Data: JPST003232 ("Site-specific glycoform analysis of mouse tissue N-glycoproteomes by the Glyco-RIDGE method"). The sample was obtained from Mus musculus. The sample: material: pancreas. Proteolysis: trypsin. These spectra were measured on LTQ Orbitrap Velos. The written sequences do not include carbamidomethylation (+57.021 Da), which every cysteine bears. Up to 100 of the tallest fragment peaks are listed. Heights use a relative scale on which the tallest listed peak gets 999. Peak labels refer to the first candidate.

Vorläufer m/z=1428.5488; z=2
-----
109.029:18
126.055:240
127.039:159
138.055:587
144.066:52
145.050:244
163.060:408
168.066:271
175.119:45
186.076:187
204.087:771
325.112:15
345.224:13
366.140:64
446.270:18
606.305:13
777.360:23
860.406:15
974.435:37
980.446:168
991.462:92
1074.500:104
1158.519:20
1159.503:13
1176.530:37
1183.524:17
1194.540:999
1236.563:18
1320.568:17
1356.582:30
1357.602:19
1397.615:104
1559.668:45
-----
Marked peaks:
m/z 175.119: y1
m/z 345.224: y3
m/z 446.270: y4
m/z 606.305: y5
m/z 777.360: y7
m/z 138.055: oxonium HexNAc fragment
m/z 144.066: oxonium HexNAc fragment
m/z 168.066: oxonium HexNAc-2H2O
m/z 186.076: oxonium HexNAc-H2O
m/z 204.087: oxonium HexNAc
m/z 366.140: oxonium HexHexNAc
m/z 991.462: Y0
m/z 1194.540: Y1
m/z 1397.615: Y2
m/z 1559.668: Y3
Proposed sequence: VDGN[Glycan:HexNAc2Hex9]CTGLR
Chance of being right: 0.90
Chemical formula: C108H182N16O70S; Calculated monoisotopic mass: 2855.0894 Da; Precursor error: -2.2 ppm; Share of listed intensity explained: 68%; Backbone bonds with an ion: 5 of 8; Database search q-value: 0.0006; Precursor neutral mass: 2855.083 Da; Residues the ladder does not order: V1-D2, G3-N4, G7-L8